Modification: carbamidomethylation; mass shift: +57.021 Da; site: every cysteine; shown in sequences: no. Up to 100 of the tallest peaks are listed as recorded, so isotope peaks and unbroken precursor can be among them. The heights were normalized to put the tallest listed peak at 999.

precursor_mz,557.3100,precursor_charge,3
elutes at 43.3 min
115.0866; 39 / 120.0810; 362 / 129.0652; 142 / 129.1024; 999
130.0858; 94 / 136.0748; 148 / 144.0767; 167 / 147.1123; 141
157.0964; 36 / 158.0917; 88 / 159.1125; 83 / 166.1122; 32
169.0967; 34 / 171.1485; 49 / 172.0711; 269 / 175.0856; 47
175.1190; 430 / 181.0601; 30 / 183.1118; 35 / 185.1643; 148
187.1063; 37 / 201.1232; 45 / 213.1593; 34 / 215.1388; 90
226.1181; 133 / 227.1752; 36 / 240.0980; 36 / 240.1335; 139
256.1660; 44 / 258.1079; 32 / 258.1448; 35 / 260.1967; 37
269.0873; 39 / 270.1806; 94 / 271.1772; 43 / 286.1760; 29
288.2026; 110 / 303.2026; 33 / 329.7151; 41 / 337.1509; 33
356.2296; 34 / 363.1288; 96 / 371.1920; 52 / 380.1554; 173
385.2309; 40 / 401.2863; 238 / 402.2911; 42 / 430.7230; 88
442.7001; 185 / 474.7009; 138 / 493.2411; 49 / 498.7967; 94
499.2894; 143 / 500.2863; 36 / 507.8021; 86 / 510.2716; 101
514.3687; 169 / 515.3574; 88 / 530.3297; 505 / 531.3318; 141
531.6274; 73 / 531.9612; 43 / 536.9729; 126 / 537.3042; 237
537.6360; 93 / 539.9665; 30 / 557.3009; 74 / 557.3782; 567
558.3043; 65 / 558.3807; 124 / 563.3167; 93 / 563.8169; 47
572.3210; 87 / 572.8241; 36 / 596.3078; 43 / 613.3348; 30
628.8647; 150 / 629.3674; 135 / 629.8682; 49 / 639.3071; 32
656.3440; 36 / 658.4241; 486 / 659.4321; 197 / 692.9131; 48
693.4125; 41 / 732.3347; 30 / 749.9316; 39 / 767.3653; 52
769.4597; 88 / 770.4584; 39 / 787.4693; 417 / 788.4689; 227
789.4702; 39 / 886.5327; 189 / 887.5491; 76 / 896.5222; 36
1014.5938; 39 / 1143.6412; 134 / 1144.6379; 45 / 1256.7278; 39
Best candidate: (carb)-QNKLEQVEKELLR
Probability correct: 99%
Not ruled out: none in contention
Modified residues: carbamylation on the N-terminus | Precursor mass error: -4.6 ppm | Explained intensity: 50% | Bond coverage: 12 of 12 | Organism: Homo sapiens | Precursor neutral mass: 1668.908 Da | Residues whose order the peaks leave open: none
Fragment assignments: y1 175.1190; y2 288.2026; y3 401.2863; y4 530.3297; y5 658.4241; y5++ 329.7151; y6 787.4693; y7 886.5327; y8 1014.5938; y8++ 507.8021; y9 1143.6412; y9++ 572.3210; y10 1256.7278; y10++ 628.8647; y11++ 692.9131; y12++ 749.9316; b1 172.0711; b5 656.3440; y1-NH3 158.0917; y2-NH3 271.1772; y6-H2O 769.4597; y6-H2O++ 385.2309; y8-H2O++ 498.7967; y8-NH3++ 499.2894; y9-H2O++ 563.3167; b2-NH3 269.0873; b4-NH3 510.2716; b5-NH3 639.3071; b6-NH3 767.3653; a1 144.0767; internal LL 227.1752; internal EQ-H2O 240.0980; internal EK-H2O 240.1335; internal EQ 258.1079; internal EK 258.1448; internal NKL 356.2296; internal LEQ 371.1920; y3 13C 402.2911; y4 13C 531.3318; y9-H2O++ 13C 563.8169; y9++ 13C 572.8241; y10++ 13C 629.3674; y10++ 13C2 629.8682; y5 13C 659.4321; y11++ 13C 693.4125; y6-H2O 13C 770.4584; y6 13C 788.4689; y6 13C2 789.4702; y9 13C 1144.6379

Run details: The analysed material came from Homo sapiens. Conditions of this sample: material: lung tissue; clinical group: lung squamous cell carcinoma tumor; method: label-free LC-MS/MS, Q Exactive, basic reversed-phase fractionation; fraction: bRPLC fraction 02. Peptides were generated by digestion with trypsin. Fragmentation was done with HCD.